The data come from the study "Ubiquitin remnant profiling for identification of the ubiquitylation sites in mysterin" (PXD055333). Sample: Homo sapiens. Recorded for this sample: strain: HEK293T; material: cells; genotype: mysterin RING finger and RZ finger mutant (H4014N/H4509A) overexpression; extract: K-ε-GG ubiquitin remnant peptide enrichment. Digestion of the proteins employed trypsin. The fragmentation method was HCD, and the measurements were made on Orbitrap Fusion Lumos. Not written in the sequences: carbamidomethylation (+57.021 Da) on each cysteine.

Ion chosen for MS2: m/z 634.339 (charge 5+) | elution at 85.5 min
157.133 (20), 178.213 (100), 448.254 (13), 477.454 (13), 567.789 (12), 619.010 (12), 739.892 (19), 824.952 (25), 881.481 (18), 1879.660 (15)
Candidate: ALSCLGPTHMGPLALGILK[+114.0429]LEHCPQALR [uncertain]
Annotation: a2+ 157.13 | y11++ 739.89 | y13++ 824.95 | y14++ 881.48